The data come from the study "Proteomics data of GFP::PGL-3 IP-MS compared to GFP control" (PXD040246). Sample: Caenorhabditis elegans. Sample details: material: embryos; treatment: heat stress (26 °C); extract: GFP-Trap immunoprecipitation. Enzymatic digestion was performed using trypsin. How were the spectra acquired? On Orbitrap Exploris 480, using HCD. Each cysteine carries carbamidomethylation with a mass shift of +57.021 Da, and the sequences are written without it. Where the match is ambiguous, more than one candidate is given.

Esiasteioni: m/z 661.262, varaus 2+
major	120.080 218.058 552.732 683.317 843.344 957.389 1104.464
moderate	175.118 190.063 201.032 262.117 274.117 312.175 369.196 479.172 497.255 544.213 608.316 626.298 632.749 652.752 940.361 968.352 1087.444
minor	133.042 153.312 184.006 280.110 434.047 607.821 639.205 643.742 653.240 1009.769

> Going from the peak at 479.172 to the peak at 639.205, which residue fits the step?
For a gap of 160.033, the match is cysteine (C) with carbamidomethylation, with residue mass 160.031.

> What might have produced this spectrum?
GCFNCGEQGHR
Reliability: 0.99

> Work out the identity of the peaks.
175.118 [y1+]; 312.175 [y2+]; 369.196 [y3+]; 497.255 [y4+]; 626.298 [y5+]; 683.317 [y6+]; 843.344 [y7+]; 957.389 [y8+]; 1104.464 [y9+]; 552.732 [y9++]; 632.749 [y10++]; 218.058 [b2+]; 479.172 [b4+]; 639.205 [b5+]; 940.361 [y8-NH3+]; 1087.444 [y9-NH3+]; 544.213 [y9-NH3++]; 190.063 [a2+]; 652.752 [precursor-NH3++]; 262.117 [internal FN]; 120.080 [Imm-F]; 133.042 [Imm-C(cam)]